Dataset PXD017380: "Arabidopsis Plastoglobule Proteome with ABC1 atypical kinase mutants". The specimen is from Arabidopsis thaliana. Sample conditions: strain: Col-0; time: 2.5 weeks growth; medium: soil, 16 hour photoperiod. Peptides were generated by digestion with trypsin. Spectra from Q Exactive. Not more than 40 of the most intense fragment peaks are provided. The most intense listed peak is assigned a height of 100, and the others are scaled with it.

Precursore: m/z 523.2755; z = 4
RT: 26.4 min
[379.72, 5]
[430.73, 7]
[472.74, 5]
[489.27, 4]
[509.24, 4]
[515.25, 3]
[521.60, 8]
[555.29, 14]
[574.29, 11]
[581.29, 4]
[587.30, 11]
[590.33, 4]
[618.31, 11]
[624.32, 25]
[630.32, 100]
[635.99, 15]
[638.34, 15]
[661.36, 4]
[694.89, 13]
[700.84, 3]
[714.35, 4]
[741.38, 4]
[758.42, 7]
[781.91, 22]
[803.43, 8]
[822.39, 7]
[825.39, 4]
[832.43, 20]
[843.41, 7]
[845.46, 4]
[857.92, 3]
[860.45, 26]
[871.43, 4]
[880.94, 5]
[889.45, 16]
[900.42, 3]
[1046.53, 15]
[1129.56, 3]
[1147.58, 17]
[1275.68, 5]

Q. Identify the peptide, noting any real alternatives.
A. ALQNTC(pam)LKTWGGKEENVK 90%

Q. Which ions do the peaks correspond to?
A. y8^2+ = 430.73, y4 = 489.27, y9-NH3^2+ = 515.25, y13^3+ = 521.60, y14^3+ = 555.29, y10^2+ = 574.29, y5 = 618.31, y16^3+ = 635.99, y11^2+ = 638.34, y12^2+ = 694.89, y13^2+ = 781.91, y7 = 803.43, y14^2+ = 832.43, y8-NH3 = 843.41, y8 = 860.45, y15-NH3^2+ = 880.94, y15^2+ = 889.45, y9 = 1046.53, y10-H2O = 1129.56, y10 = 1147.58, y11 = 1275.68

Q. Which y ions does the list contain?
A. y4, y5, y7, y8, y9, y10, y11, y12, y13, y14, y15 and y16.

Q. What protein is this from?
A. Fructose-bisphosphate aldolase 1, chloroplastic (FBA1, Q9SJU4), residues 341 to 358.

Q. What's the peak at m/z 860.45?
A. It is y8 at m/z 860.45: the last 8 residues (GGKEENVK), charge 1+.